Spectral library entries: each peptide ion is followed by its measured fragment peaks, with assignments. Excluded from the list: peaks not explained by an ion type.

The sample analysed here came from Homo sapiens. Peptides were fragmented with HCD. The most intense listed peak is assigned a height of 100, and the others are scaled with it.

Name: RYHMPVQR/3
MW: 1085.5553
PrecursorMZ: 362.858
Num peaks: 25
110.071 14 Imm-H
112.087 3 Imm-R-NH3
136.075 25 Imm-Y
169.133 7 PV-CO internal
175.118 10 y1
197.127 3 PV internal
229.119 16 b3^2
250.152 26 y4^2
286.150 4 y2-NH3
292.173 4 a2
301.129 2 YH internal
303.146 2 b2-NH3
303.176 14 y2
320.171 4 b2
325.187 2 PVQ internal
402.245 19 y3
429.235 13 a3
439.219 9 b3-H2O
440.207 3 b3-NH3
457.229 89 b3
482.270 10 y4-NH3
499.297 100 y4
560.274 8 a4
588.272 12 b4
630.342 4 y5
Posterior probability: 0.99

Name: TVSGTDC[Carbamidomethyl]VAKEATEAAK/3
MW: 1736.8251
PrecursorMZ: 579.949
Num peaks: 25
129.102 18 y1-H2O
130.086 8 y1-NH3
133.043 6 Imm-C(cam)
145.060 3 SG internal
147.113 13 y1
173.128 100 a2
200.139 2 y2-H2O
201.123 15 b2
218.149 7 y2
289.187 6 y3
361.134 2 SGTD internal
519.279 2 y5
589.296 5 y11^2
590.311 4 y6
646.815 2 y12^2
697.334 2 y13^2
701.343 3 y7-H2O
719.357 4 y7
725.844 3 y14^2
760.359 4 y15-H2O^2
769.364 28 y15^2
847.454 5 y8
918.488 10 y9
1017.557 3 y10
1177.596 2 y11
Posterior probability: 0.99

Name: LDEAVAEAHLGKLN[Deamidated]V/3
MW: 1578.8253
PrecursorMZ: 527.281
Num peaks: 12
110.073 12 Imm-H
201.089 19 EA internal
201.126 58 a2
229.122 91 b2
358.161 17 b3
531.308 100 y5
611.847 17 y12^2
644.391 63 y6
733.882 26 y14^2
781.460 53 y7
852.491 44 y8
1052.588 24 y10
Posterior probability: 0.90